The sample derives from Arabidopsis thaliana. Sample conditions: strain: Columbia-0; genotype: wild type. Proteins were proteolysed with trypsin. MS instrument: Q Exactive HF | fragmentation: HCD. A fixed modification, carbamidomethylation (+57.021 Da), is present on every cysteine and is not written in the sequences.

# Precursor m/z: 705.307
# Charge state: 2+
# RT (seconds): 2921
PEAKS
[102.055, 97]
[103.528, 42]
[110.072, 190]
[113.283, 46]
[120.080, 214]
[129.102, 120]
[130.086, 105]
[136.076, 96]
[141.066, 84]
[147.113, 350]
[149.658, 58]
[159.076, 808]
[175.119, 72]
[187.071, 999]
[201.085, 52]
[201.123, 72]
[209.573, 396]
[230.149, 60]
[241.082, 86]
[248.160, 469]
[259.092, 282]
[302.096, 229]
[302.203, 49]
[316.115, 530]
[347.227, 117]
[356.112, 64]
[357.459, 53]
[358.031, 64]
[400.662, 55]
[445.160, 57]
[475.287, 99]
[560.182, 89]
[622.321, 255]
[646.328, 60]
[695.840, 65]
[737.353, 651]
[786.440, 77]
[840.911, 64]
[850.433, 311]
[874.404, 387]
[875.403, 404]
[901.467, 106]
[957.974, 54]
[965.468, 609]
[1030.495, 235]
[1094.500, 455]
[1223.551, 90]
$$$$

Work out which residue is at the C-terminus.
Lysine [K].

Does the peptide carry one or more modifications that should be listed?
Yes; oxidation on M8.

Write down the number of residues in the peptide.
It contains 12 residues.

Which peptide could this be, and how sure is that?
{"DAEEDLDM[Oxidation]QVTK": 0.99}

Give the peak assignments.
147.11 [y1 +K]; 248.16 [y2 +T]; 347.23 [y3 +V]; 475.29 [y4 +Q]; 622.32 [y5 +M[Oxidation]]; 737.35 [y6 +D]; 850.43 [y7 +L]; 965.47 [y8 +D]; 1094.50 [y9 +E]; 1223.55 [y10 +E]; 187.07 [b2 +DA]; 316.12 [b3 +E]; 445.16 [b4 +E]; 560.18 [b5 +D]; 129.10 [y1-H2O]; 130.09 [y1-NH3]; 230.15 [y2-H2O]; 786.44 [y7-CH4SO]; 901.47 [y8-CH4SO]; 159.08 [a2]; 201.09 [AE internal]; 201.12 [VT internal]; 241.08 [EE-H2O internal]; 259.09 [EE internal]; 102.06 [immonium E]

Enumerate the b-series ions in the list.
b2, b3, b4 and b5.